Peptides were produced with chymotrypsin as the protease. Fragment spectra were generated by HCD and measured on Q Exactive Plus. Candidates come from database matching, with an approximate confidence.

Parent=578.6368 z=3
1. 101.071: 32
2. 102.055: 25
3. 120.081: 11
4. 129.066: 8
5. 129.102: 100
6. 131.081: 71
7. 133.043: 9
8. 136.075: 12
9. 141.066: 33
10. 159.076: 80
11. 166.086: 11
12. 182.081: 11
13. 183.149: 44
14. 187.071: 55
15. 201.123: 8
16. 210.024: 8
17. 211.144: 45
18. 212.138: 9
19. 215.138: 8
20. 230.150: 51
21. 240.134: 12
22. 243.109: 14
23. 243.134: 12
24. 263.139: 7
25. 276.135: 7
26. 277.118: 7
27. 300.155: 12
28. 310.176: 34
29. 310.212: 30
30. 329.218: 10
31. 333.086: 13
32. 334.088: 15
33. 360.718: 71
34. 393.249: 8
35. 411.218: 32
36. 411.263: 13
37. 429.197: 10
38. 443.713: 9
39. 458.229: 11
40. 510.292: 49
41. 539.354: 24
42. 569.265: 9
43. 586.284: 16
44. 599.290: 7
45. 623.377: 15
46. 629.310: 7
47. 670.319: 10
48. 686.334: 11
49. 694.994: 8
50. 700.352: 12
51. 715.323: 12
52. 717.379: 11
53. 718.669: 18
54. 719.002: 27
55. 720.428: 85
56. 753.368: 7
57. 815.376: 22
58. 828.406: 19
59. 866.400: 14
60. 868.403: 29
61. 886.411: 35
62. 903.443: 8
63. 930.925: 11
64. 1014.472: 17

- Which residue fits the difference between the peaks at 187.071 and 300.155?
  The observed gap, 113.084, agrees with the residue mass of leucine or isoleucine (L/I), 113.084.

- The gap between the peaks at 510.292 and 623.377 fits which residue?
  The peaks are 113.085 apart, matching leucine or isoleucine (L/I) with residue mass 113.084.

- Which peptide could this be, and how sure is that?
  GELEKEEAQPIVTKY
How sure: 0.99

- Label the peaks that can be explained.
  182.081: y1; 310.176: y2; 510.292: y4; 623.377: y5; 720.428: y6; 360.718: y6^2; 187.071: b2; 300.155: b3; 429.197: b4; 686.334: b6; 815.376: b7; 886.411: b8; 443.713: b8^2; 1014.472: b9; 868.403: b8-H2O; 159.076: a2; 183.149: internal PI-CO; 201.123: internal VT; 211.144: internal PI; 212.138: internal TK-H2O; 215.138: internal EL-CO; 230.150: internal TK; 243.134: internal EL; 310.212: internal PIV; 329.218: internal VTK; 539.354: internal PIVTK; 101.071: Q immonium; 102.055: E immonium; 136.075: Y immonium

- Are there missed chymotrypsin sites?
  1 left uncut: after L3.

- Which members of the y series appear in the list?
  y1, y2, y4, y5 and y6.